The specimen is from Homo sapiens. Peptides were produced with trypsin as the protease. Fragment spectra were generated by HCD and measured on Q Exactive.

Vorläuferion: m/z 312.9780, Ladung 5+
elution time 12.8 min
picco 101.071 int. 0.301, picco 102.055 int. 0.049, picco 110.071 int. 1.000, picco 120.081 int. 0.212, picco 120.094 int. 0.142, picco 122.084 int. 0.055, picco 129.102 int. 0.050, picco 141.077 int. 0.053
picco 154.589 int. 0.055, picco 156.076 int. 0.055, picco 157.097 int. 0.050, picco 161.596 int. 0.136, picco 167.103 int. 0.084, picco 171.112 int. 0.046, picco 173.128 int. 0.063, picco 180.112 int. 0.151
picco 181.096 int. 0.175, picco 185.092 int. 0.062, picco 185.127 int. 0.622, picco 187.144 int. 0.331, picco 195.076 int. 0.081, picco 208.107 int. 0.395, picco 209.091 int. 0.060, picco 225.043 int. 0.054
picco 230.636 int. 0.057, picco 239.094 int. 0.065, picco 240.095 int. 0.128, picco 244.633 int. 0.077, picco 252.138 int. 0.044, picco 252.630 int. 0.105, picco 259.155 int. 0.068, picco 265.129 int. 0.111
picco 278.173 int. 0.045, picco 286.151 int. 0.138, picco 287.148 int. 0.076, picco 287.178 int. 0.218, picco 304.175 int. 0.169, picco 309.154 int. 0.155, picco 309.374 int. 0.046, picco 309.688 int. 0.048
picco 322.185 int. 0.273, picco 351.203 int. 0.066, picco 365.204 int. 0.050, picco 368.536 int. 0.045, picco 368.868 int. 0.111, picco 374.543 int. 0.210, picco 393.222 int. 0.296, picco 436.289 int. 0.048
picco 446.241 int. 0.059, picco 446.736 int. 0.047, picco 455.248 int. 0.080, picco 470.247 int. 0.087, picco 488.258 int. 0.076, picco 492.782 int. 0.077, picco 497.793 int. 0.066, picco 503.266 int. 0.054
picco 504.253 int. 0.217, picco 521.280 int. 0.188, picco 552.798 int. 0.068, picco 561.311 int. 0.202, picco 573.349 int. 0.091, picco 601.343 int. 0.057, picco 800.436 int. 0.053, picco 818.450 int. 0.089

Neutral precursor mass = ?
Neutral mass: 1559.854 Da; formula: (m/z − 1.00728) × 5.

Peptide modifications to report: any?
Yes, namely a heavy SILAC label on R6 and a heavy SILAC label on R13.

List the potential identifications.
QPTLHR[+10.0083]PSIQAHR[+10.0083]
ID confidence: 99%
Runners-up: none close

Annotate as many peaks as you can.
101.071 a1
110.071 imm. H
157.097 internal PS-CO
161.596 y2^2
185.092 internal PS
185.127 y1
208.107 b2-H2O
209.091 b2-NH3
252.630 y4-NH3^2
304.175 y2-H2O
309.154 b3-H2O
309.374 precursor-H2O^5
322.185 y2
351.203 internal R[+10.0083]PS
374.543 y9^3
393.222 y3
455.248 b8-H2O^2
488.258 internal HR[+10.0083]PS
492.782 y8^2
503.266 y4-H2O
504.253 y4-NH3
521.280 y4
552.798 y9-NH3^2
561.311 y9^2
800.436 y7-H2O
818.450 y7

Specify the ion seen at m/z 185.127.
Ion: y1. m/z: 185.127. Corresponds to the last residue (R), charge 1+.

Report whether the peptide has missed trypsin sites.
Missed sites: 0.